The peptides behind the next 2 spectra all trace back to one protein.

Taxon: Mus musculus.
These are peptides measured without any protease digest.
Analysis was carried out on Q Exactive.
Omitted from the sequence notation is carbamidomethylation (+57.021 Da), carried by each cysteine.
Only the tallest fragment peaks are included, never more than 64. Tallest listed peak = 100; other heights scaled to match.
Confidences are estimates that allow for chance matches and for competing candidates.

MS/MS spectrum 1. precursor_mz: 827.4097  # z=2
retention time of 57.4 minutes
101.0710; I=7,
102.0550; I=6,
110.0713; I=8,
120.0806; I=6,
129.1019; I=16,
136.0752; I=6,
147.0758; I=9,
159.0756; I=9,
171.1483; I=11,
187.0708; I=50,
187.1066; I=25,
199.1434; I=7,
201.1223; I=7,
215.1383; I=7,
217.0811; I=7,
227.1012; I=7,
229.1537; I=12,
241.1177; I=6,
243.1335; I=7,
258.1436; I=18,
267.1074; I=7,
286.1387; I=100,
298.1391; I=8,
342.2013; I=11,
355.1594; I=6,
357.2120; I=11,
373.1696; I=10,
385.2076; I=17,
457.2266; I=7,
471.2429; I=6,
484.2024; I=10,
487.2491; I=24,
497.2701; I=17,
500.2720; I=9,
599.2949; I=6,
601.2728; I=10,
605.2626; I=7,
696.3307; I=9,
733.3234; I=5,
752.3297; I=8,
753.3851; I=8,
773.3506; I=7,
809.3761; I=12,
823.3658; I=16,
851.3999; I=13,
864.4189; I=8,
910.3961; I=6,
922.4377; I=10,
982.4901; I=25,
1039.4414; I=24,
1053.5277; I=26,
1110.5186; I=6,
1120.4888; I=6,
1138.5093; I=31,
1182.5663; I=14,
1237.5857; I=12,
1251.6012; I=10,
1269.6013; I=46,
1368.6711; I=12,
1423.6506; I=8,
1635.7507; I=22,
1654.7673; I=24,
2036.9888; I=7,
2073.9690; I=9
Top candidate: GEVVSEATQQQHEVL
Match probability: 99%
Lower-ranked matches: none
Explained peaks: 101.0710 [imm. Q], 102.0550 [imm. E], 110.0713 [imm. H], 159.0756 [a2], 171.1483 [VV-CO internal], 187.0708 [b2], 187.1066 [VS internal], 199.1434 [VV internal], 217.0811 [SE internal], 258.1436 [a3], 267.1074 [HE internal], 286.1387 [b3], 342.2013 [y3-H2O], 357.2120 [a4], 385.2076 [b4], 497.2701 [y4], 753.3851 [y6], 864.4189 [y7-NH3], 982.4901 [y8], 1053.5277 [y9], 1182.5663 [y10], 1251.6012 [y11-H2O], 1269.6013 [y11], 1368.6711 [y12], 1423.6506 [b13]

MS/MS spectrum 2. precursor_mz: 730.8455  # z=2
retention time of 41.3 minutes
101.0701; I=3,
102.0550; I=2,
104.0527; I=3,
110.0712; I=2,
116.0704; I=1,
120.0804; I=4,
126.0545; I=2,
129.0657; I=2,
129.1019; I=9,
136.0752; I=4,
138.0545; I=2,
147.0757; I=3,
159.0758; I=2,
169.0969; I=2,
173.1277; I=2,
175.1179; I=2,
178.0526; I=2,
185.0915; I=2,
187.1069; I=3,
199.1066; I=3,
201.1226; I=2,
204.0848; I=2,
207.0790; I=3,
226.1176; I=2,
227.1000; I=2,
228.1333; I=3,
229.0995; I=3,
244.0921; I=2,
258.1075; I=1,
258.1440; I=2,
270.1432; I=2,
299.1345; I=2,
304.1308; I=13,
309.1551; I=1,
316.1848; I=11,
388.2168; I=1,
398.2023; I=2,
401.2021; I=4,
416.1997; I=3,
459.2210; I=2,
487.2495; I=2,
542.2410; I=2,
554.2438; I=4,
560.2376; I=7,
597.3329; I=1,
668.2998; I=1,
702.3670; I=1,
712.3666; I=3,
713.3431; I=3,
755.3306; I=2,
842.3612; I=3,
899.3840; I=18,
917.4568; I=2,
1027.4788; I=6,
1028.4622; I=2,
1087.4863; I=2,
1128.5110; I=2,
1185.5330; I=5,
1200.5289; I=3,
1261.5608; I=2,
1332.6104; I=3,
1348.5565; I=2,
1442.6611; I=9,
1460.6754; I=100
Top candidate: AGFGTKGSSSSMTSR
Match probability: 99%
Lower-ranked matches: none
Explained peaks: 101.0701 [a2], 104.0527 [imm. M], 120.0804 [imm. F], 129.0657 [b2], 175.1179 [y1], 668.2998 [y6], 755.3306 [y7], 842.3612 [y8], 899.3840 [y9], 1027.4788 [y10], 1332.6104 [y13], 1460.6754 [p]

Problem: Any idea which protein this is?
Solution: Desmin (Des, P31001).

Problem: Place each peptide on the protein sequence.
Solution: AGFGTKGSSSSMTSR (38-52), GEVVSEATQQQHEVL (455-469).

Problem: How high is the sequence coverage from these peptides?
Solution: They cover 6% of the protein, 30 of its 469 residues.